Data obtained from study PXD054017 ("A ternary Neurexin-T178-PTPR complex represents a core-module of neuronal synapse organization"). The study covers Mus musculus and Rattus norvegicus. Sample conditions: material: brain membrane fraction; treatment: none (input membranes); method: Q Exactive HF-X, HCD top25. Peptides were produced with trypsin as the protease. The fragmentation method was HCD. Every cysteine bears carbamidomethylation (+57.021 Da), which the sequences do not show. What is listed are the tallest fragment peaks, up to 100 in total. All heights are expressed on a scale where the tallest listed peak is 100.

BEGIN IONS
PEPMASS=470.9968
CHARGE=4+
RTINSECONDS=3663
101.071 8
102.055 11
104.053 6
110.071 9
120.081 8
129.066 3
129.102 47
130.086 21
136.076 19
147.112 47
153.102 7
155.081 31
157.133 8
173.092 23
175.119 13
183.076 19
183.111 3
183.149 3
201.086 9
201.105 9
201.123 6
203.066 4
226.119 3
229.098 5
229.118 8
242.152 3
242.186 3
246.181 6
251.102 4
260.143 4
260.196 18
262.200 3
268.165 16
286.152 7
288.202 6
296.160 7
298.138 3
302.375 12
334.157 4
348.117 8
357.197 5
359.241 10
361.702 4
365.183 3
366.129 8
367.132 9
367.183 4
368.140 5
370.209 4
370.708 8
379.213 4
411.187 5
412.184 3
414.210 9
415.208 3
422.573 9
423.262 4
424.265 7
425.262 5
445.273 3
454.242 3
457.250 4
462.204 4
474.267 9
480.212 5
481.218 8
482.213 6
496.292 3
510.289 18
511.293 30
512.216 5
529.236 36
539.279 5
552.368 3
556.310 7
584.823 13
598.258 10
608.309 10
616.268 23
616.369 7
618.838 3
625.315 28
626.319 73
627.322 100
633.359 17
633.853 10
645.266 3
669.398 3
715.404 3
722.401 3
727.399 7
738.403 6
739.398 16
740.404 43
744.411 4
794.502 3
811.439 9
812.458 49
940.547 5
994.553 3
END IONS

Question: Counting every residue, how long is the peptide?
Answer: Residues: 17.

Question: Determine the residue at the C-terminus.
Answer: That is arginine (R).

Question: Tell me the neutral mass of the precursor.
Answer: 1879.958 Da [(m/z − 1.00728) × 4].

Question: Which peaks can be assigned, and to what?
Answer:
175.119: y1
288.202: y2
359.241: y3
474.267: y4
715.404: y7
812.458: y8
940.547: y9
584.823: y11(2+)
633.359: y12(2+)
422.573: y12(3+)
286.152: b2
414.210: b3
529.236: b4
616.268: b5
512.216: b4-NH3
598.258: b5-H2O
462.204: b8-H2O(2+)
226.119: int PGA
242.152: int GAL
357.197: int PMK
454.242: int PPMK
101.071: Imm-Q
102.055: Imm-E
104.053: Imm-M
415.208: b3 isotope
633.853: y12(2+) isotope

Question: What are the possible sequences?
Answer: REQDSPPMKPGALDAIR [very strong, 99%]

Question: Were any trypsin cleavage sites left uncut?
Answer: 1: after R1.